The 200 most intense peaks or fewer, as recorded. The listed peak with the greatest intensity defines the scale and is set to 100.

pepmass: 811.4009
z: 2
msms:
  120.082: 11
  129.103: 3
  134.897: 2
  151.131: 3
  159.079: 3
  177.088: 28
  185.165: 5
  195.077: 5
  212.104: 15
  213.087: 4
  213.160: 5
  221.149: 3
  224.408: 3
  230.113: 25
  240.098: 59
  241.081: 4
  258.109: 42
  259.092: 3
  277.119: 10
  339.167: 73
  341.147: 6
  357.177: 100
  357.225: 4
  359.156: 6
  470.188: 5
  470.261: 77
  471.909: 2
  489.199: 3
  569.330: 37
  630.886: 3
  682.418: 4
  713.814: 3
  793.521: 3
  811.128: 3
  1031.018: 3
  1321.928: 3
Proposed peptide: (+27.99)-AGTVLVLFEETQESA
Reliability: toss-up, 40%
Neutral mass: 1620.787 Da
Annotated peaks: 357.177 b4, 470.261 b5, 339.167 b4-18, 240.098 b3-18, 258.109 b3, 569.330 b6, 177.088 y2, 230.113 a3, 120.082 imm(F), 277.119 internal FE, 359.156 internal ETQ, 341.147 internal ETQ-18, 213.160 internal VL, 185.165 internal VL-28, 241.081 internal EE-18, 682.418 b7, 259.092 internal EE, 159.079 y2-18

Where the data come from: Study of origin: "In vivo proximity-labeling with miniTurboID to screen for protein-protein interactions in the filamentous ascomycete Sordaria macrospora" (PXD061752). Sample species: Sordaria macrospora. Experimental condition: material: mycelium, biotin affinity-enriched proteins; medium: Biomalt maize medium. Proteins were subjected to digestion with trypsin. Recorded on Q Exactive HF. Charge deconvolution was applied to those fragments whose charge was readable.